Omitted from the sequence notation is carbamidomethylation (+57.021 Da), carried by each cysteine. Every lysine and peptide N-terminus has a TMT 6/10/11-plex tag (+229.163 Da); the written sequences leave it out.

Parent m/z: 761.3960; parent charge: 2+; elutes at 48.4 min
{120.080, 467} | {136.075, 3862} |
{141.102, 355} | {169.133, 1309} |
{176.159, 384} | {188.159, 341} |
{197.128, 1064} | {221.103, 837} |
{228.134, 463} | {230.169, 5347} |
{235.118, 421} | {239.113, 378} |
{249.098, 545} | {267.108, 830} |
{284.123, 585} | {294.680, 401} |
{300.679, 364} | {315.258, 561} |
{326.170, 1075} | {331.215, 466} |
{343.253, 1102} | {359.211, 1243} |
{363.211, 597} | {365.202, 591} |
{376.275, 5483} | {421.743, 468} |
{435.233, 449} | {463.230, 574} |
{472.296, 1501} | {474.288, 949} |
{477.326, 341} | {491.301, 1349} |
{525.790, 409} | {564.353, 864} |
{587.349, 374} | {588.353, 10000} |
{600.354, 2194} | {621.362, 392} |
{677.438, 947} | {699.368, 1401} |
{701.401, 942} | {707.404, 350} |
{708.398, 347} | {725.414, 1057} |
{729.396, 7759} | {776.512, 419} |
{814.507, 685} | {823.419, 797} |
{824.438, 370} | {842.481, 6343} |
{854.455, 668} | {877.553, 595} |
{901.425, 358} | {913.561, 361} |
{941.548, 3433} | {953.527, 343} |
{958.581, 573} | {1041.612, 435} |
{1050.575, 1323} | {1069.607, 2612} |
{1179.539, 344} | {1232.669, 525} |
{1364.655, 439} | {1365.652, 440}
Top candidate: LMFSN(+0.98)CYK
Confidence: 99%
PTMs: deamidation on N5
Error: +0.1 ppm
Matched intensity: 25%
Bonds covered: 5 of 7
Neutral mass: 1520.777 Da
Identified fragments: 120.080 immonium F | 136.075 immonium Y | 230.169 intact tag | 315.258 a1 | 343.253 b1 | 376.275 y1 | 621.362 b3 | 699.368 y3 | 708.398 b4 | 823.419 b5 | 901.425 y5 | 1179.539 y7

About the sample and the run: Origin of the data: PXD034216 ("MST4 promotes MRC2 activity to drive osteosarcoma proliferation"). Species of origin: Homo sapiens. Sample details: strain: SaOS-2; material: osteosarcoma cells; tmt mix: MST4 overexpression and empty vector control, three replicates each. Cleavage enzyme: trypsin. Instrument = Orbitrap Fusion; fragmentation = HCD.